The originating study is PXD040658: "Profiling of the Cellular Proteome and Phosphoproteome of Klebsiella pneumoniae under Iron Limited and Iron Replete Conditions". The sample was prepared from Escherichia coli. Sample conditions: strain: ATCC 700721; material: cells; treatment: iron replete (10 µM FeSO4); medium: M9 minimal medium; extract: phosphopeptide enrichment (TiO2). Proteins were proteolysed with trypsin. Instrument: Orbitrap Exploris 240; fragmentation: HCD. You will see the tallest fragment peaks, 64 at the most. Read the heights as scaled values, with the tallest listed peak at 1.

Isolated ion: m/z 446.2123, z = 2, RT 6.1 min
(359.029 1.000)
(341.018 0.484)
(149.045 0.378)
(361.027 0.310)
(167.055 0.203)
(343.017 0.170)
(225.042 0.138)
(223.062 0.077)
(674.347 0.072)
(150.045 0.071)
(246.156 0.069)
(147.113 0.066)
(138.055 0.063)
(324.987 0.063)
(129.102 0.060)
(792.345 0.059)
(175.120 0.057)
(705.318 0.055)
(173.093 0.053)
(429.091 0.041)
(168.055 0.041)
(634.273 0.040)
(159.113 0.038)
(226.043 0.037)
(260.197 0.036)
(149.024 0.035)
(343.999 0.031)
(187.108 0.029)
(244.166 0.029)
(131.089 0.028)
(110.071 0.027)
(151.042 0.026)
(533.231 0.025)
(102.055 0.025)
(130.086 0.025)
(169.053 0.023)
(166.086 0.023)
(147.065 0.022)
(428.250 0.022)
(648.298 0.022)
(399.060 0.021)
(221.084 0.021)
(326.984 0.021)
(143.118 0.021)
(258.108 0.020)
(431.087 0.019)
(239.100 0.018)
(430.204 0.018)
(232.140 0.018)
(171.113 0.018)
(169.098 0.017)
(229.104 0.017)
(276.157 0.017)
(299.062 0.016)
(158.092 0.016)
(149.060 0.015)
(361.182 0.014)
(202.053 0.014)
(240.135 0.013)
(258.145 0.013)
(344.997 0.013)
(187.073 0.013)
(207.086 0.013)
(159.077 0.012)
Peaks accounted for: 175.12: y1; 246.16: y2; 361.18: y3; 533.23: y5; 634.27: y6; 705.32: y7; 792.35: y8; 187.11: b2; 258.15: b3; 158.09: y1-NH3; 169.10: b2-H2O; 240.14: b3-H2O; 159.11: a2
ID: VSATGDDAR
Conf.: probable, 90%
Error: +0.8 ppm | Intensity explained: 10% | Bond coverage: 7 of 8 | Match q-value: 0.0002 | Taxon: Escherichia coli | Observed mass: 890.410 Da